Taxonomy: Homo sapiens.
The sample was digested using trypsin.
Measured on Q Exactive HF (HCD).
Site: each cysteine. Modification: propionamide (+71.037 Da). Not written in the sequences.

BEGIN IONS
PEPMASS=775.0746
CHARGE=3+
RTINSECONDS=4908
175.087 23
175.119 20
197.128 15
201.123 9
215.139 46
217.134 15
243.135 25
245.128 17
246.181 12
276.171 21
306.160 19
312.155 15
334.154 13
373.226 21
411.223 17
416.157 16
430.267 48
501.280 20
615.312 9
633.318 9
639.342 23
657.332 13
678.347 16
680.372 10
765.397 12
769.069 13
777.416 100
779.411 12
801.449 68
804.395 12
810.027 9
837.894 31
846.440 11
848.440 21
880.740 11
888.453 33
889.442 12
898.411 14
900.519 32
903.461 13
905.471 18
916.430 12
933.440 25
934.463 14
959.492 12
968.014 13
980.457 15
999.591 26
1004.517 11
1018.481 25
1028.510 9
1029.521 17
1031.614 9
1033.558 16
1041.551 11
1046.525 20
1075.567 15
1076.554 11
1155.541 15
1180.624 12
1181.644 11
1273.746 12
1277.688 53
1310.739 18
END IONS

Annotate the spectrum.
{"y2 +VK": 246.181, "y4 +PS": 430.267, "y6 +SY": 680.372, "y7 +P": 777.416, "y8 +Q": 905.471, "y9 +K": 1033.558, "y10 +F": 1180.624, "y11 +P": 1277.688, "y11++": 639.342, "y15++": 903.461, "b2 +EL": 243.135, "b5 +FKD": 633.318, "b7 +WN": 933.440, "b8 +I": 1046.525, "y8-NH3": 888.453, "b4-NH3": 501.280, "b5-H2O": 615.312, "b7-NH3": 916.430, "b8-H2O": 1028.510, "b8-NH3": 1029.521, "b12-NH3++": 765.397, "a2": 215.139, "parent-H2O+++": 769.069, "int(PF-CO)": 217.134, "int(PF)": 245.128, "int(FK)": 276.171, "int(DWN)": 416.157}

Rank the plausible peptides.
ELFKDWNIPFKQPSYPSVK (99%)

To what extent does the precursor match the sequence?
We calculate m/z 775.0756, so the error is -1.2 ppm.

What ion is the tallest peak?
Identity of m/z 777.416: y7 - the last 7 residues (PSYPSVK), charge 1+.